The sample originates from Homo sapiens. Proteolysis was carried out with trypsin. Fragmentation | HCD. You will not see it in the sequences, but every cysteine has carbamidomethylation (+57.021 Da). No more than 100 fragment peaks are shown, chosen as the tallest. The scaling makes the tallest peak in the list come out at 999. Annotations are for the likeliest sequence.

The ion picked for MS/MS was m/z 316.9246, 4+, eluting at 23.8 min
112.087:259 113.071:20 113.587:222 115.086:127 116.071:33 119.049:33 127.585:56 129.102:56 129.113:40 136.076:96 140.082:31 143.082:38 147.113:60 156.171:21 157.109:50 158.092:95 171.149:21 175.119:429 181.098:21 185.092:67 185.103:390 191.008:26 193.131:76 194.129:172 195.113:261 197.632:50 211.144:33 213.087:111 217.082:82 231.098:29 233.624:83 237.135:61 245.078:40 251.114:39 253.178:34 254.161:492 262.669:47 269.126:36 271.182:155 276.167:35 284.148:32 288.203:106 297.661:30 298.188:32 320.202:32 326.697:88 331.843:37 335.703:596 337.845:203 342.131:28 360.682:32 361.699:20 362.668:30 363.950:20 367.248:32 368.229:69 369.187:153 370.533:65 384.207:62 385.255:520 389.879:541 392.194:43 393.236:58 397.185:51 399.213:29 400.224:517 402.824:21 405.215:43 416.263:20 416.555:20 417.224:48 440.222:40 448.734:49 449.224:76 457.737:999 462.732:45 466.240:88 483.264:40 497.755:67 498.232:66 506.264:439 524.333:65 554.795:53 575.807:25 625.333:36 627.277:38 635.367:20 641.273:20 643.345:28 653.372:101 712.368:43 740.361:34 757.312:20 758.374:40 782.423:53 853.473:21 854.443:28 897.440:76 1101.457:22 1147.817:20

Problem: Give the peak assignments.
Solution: 175.119 is y1 +R, 288.203 is y2 +L, 385.255 is y3 +P, 193.131 is y3(2+), 271.182 is y4(2+) +R, 335.703 is y5(2+) +E, 400.224 is y6(2+) +E, 457.737 is y7(2+) +D, 506.264 is y8(2+) +P, 337.845 is y8(3+), 389.879 is y9(3+) +R, 254.161 is b2 +PR, 127.585 is b2(2+), 466.240 is b4 +PD, 233.624 is b4(2+), 362.668 is b6(2+) +EE, 157.109 is y1-H2O, 158.092 is y1-NH3, 368.229 is y3-NH3, 524.333 is y4-NH3, 262.669 is y4-NH3(2+), 653.372 is y5-NH3, 326.697 is y5-H2O(2+), 897.440 is y7-NH3, 448.734 is y7-H2O(2+), 449.224 is y7-NH3(2+), 497.755 is y8-NH3(2+), 575.807 is y9-NH3(2+), 237.135 is b2-NH3, 185.092 is int(PD-CO), 211.144 is int(PL), 213.087 is int(PD), 217.082 is int(DE-CO), 245.078 is int(DE), 342.131 is int(PDE), 369.187 is int(RPD), 498.232 is int(RPDE), 627.277 is int(PDEER), 112.087 is imm R-NH3, 129.113 is imm R

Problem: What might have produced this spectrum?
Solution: PRPDEERPLR (99%)

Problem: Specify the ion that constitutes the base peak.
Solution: The peak at m/z 457.737 comes from y7(2+), that is, the last 7 residues (DEERPLR), charge 2+.

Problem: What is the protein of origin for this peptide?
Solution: RAS protein activator like-3 (RASAL3, Q86YV0), residues 800 to 809.

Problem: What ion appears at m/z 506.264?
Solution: The signal at m/z 506.264 is annotated y8(2+): the last 8 residues (PDEERPLR), charge 2+.

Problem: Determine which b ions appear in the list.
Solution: b2, b4 and b6.